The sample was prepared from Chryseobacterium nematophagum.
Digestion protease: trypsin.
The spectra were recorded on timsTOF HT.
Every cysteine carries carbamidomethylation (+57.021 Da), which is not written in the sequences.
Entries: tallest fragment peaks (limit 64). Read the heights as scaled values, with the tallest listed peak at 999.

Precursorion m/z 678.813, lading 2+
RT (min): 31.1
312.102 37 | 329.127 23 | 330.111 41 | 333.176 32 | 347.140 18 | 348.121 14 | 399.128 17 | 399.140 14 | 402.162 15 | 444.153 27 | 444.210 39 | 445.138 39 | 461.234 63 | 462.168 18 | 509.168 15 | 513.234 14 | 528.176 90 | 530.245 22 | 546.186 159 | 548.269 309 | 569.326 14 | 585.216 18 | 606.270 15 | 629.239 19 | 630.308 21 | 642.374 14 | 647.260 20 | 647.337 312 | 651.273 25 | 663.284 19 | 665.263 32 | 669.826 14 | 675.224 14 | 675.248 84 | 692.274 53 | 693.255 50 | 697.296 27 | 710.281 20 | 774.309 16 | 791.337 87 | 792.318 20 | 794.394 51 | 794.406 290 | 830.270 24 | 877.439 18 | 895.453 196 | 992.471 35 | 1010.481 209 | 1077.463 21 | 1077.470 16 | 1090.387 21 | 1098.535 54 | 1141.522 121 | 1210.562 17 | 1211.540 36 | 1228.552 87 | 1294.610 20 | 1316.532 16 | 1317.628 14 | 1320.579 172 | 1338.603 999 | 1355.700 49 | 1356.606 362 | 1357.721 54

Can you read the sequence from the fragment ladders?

The precursor ion at m/z 678.813 carries charge 2+, so its neutral mass is 1355.611 Da.

Starting from water plus a proton (19.018), the y series reads from the C-terminus:
y? 333.176: +314.158 = tentatively K + W, order unknown
y? 461.234: +128.058 = Q
y? 548.269: +87.035 = S
y? 647.337: +99.068 = V
y? 794.406: +147.069 = F
y? 895.453: +101.047 = T
y? 1010.481: +115.028 = D
y? 1141.522: +131.041 = M
y? 1228.552: +87.030 = S
MH+ exceeds the last y ion by 128.07, corresponding to Q

b ions: N-terminus first, starting mass one proton (1.007):
b? 347.140: +346.133 = a gap, left open
b? 462.168: +115.028 = D
b? 710.281: +248.113 = tentatively F + T, order unknown

Together the steps give QSMDTFVSQ{314.158}, with each open stretch written as its mass.

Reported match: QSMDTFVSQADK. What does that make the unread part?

The gap of 314.158 is ADK, calculated 314.159.
Whole peptide: calculated 1355.603 Da, measured 1355.611.

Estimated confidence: high, 99%
Assigned peaks: precursor (1356.61); y6 (647.34); y5 (548.27); y7 (794.41); y9 (1010.48); y8 (895.45); b5-NH3 (546.19); y10 (1141.52); y11 (1228.55); b7-H2O (791.34); y4 (461.23); b6-H2O (692.27); b6-NH3 (693.26); b3-NH3 (330.11); b4-NH3 (445.14); y4-NH3 (444.21); y9-H2O (992.47); y3 (333.18); b4-H2O (444.15); b3-H2O (329.13); y6-NH3 (630.31); b6 (710.28); b7-NH3 (792.32); b4 (462.17); b3 (347.14); y8-H2O (877.44); b10-H2O (1077.47); internal SQAD (402.16); y11-NH3++ (606.27); internal MDT (348.12)